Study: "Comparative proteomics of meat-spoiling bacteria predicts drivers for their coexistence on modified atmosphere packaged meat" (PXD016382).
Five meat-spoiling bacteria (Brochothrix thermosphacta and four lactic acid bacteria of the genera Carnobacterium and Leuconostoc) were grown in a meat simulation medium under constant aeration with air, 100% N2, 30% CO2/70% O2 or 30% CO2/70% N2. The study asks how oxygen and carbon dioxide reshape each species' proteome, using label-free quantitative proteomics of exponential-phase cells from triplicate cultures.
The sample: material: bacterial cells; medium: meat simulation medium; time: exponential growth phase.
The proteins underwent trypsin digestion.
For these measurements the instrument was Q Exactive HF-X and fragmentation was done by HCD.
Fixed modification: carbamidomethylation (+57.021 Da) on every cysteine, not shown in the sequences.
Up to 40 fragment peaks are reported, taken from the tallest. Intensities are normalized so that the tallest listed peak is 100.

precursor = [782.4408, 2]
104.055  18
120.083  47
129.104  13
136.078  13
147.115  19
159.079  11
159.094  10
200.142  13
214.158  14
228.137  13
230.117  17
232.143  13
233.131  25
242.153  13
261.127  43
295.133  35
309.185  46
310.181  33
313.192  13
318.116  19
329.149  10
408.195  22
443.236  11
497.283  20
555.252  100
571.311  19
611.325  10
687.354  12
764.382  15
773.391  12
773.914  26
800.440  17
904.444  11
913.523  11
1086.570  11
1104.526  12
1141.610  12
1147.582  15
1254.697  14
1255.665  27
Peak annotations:
147.115 → y1 +K
310.181 → y2 +Y
687.354 → b7
800.440 → b8 +I
913.523 → b9 +L
1141.610 → b11 +NN
571.311 → b11++
1254.697 → b12 +L
129.104 → y1-H2O
230.117 → internal ASA
136.078 → imm(Y)
Rank 1: RDASASVILNNLYK 90%
Elemental formula: C68H114N20O22 | Monoisotopic mass: 1562.8417 Da | Precursor mass error: +16.2 ppm | Matched intensity: 22% | Residues whose order the peaks leave open: R1-V7
Likely interfering peptide: QLAFAENGGVVMDGR, charge 2, m/z 782.39; its peaks: y2 232.143, b2 242.153, b3 313.192, y9 904.444, b11 1086.570, y11 1104.526